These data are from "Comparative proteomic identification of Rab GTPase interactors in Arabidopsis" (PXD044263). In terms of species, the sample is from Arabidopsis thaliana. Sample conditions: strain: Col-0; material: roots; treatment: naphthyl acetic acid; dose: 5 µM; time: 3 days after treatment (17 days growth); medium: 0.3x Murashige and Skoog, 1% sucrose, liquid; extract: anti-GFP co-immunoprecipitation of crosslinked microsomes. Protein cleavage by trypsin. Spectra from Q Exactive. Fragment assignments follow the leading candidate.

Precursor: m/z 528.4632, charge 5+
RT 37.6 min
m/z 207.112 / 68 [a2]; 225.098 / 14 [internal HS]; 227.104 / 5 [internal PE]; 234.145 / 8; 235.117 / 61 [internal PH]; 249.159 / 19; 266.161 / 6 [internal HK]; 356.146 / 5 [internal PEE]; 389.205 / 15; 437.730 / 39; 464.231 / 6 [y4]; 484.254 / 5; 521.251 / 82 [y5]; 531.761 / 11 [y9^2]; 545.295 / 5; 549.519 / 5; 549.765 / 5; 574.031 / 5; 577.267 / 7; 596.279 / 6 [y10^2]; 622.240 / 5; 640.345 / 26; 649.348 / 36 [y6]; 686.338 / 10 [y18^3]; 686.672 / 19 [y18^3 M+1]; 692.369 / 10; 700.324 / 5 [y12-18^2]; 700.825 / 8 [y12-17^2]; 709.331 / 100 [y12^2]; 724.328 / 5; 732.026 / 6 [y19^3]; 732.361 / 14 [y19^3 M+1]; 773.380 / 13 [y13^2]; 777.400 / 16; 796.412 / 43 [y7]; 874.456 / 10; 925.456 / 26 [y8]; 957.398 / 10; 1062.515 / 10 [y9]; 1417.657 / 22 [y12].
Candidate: AYIPHSLSSHKPEEHEFKGAMSR (99%)
Modifications: none
Calculated monoisotopic mass: 2637.2758 Da
Error: +1.4 ppm
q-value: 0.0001
Order not fixed by the main ion series: A1-P4, S6-H10, P12-E13, A20-R23